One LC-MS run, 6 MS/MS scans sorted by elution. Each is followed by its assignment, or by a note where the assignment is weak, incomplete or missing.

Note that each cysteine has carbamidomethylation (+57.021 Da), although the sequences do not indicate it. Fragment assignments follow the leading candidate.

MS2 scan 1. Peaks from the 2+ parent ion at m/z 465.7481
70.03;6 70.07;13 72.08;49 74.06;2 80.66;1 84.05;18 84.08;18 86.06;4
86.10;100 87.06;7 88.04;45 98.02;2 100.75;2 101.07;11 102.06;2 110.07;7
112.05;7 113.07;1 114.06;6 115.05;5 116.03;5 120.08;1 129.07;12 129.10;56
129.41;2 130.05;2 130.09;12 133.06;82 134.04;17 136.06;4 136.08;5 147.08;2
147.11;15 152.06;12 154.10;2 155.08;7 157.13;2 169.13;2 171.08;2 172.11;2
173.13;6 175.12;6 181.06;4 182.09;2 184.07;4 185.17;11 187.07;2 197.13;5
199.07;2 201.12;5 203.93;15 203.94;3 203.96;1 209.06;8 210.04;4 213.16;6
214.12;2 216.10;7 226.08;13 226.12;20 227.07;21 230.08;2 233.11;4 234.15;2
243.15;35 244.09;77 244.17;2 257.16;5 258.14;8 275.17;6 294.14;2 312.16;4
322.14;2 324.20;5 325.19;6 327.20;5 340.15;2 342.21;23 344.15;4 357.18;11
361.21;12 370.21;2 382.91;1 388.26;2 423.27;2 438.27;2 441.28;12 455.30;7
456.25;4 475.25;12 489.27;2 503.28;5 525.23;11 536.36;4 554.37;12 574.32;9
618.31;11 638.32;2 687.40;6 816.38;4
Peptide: unassigned

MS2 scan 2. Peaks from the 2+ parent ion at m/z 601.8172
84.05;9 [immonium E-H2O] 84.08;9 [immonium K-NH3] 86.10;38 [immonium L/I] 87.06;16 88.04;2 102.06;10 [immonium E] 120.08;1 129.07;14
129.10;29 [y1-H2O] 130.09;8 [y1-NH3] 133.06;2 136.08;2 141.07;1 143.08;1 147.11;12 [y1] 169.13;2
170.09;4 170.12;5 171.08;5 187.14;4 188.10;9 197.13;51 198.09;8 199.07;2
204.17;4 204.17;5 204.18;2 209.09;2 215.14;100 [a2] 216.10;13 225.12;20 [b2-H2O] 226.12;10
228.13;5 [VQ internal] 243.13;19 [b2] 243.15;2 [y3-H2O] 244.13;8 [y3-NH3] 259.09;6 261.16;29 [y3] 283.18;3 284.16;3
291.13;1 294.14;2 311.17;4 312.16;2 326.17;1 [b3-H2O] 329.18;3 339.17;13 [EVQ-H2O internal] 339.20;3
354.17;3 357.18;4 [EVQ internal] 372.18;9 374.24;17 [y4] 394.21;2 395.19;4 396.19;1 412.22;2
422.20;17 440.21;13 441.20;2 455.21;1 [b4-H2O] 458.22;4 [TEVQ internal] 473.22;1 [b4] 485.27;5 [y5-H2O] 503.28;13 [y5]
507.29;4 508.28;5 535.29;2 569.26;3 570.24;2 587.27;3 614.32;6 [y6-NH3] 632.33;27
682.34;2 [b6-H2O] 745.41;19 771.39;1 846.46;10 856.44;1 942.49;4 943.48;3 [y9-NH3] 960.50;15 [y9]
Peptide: LETEVQELGGK (confidence 0.95)
Mods: none
Formula: C51H87N13O20
Calculated monoisotopic mass: 1201.6190 Da
Matched intensity: 54%
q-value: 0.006

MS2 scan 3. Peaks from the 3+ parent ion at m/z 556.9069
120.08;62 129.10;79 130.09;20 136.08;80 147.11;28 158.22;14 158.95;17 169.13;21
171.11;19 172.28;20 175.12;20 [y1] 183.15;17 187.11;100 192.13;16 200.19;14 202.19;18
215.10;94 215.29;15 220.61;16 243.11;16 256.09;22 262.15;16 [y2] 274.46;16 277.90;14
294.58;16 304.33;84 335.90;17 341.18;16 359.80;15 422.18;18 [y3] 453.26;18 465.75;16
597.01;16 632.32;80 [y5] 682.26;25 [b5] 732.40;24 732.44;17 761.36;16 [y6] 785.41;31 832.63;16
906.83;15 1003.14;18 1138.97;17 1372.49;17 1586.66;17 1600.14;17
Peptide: EHNWDPEEPLCSR (confidence 0.90)
Mods: only the fixed ones
Formula: C70H101N21O25S
Calculated monoisotopic mass: 1667.6998 Da
Matched intensity: 14%
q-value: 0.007

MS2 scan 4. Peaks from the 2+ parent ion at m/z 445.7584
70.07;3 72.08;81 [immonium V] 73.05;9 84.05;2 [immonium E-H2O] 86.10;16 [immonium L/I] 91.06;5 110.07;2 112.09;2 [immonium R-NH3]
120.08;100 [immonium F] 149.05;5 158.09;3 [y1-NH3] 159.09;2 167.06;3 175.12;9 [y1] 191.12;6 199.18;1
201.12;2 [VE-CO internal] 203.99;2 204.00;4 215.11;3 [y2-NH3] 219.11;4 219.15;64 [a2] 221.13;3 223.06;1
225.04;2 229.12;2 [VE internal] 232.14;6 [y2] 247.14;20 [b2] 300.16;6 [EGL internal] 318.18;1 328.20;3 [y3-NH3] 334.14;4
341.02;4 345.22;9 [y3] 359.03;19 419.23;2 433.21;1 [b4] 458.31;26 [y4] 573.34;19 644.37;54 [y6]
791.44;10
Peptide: FVEGLLGR (confidence 0.80)

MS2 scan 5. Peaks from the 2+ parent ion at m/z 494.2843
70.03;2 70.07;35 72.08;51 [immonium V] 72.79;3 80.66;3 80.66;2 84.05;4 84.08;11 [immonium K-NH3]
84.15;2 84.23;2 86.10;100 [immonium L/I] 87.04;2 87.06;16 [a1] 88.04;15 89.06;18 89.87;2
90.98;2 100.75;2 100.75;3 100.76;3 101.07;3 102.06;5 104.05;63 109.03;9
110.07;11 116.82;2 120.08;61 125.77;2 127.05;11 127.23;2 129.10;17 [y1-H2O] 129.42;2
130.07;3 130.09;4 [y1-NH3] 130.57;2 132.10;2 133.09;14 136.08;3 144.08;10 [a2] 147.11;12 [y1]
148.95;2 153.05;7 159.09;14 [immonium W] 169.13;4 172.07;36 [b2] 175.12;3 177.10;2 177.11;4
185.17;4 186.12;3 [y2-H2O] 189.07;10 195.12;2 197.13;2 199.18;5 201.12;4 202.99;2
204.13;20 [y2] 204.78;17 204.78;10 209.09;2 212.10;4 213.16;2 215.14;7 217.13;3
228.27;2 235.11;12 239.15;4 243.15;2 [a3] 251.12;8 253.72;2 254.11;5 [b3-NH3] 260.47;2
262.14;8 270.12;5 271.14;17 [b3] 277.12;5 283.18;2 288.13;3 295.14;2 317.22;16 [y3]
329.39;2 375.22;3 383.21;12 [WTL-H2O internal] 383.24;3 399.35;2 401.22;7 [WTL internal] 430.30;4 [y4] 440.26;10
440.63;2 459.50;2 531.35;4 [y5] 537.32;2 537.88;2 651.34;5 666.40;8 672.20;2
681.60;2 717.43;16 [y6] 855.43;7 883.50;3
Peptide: NGVWTLLGK (confidence 0.50); else NGVWTLIGK (confidence 0.50)

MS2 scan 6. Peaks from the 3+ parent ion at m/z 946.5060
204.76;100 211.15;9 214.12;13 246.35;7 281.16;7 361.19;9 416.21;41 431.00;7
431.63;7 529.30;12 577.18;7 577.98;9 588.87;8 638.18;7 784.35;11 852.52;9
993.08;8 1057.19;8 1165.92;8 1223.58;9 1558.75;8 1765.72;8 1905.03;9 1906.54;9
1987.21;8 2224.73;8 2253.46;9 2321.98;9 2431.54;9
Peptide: not identified

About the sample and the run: Digested with trypsin. Spectrometer: Q Exactive.